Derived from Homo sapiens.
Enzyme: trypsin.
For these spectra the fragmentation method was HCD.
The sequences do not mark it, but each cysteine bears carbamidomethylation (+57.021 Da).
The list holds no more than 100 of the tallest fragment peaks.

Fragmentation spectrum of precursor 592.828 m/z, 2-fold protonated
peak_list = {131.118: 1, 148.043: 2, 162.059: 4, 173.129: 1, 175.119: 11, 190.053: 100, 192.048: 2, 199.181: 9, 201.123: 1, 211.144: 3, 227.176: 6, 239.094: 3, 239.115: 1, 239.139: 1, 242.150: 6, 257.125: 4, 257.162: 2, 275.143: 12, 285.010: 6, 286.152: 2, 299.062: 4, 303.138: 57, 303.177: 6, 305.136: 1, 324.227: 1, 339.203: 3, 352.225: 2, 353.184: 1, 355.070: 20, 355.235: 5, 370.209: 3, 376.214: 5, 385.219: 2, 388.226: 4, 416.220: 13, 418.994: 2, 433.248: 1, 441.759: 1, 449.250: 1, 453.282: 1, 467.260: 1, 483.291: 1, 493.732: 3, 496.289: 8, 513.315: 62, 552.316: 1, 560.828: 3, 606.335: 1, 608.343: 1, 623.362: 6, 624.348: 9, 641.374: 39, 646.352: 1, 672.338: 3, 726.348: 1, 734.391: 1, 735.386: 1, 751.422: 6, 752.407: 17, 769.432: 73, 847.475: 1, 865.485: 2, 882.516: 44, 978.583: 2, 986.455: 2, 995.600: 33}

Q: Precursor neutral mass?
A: From (m/z − 1.00728) × 2 we get 1183.641 Da.

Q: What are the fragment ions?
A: y1 (175.119); y2 (303.177); y4 (513.315); y4²⁺ (257.162); y5 (641.374); y6 (769.432); y6²⁺ (385.219); y7 (882.516); y7²⁺ (441.759); y8 (995.600); b1 (190.053); b2 (303.138); b3 (416.220); b5 (672.338); y2-NH3 (286.152); y4-NH3 (496.289); y5-NH3 (624.348); y6-NH3 (752.407); y7-NH3 (865.485); y7-NH3²⁺ (433.248); y8-NH3 (978.583); b2-CH4SO (239.139); b3-CH4SO (352.225); b5-CH4SO (608.343); a1 (162.059); a2 (275.143); a3 (388.226); precursor-CH4SO²⁺ (560.828); int. IL-CO (199.181); int. PL (211.144); int. IL (227.176); int. LQ (242.150); int. QQ (257.125); int. QPL (339.203); int. ILQ (355.235); int. LQQ (370.209); int. LQQP (467.260); int. ILQQ (483.291)

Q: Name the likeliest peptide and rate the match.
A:
* (ac)-M(ox)ILQQPLQR, probability 99%

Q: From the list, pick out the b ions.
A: b1, b2, b3 and b5.

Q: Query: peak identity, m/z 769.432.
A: m/z 769.432 is identified as y6, representing the last 6 residues (QQPLQR), charge 1+.

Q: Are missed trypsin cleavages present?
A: It has none.

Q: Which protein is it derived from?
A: Host cell factor C1 regulator 1 (HCFC1R1, Q9NWW0), residues 1 to 9.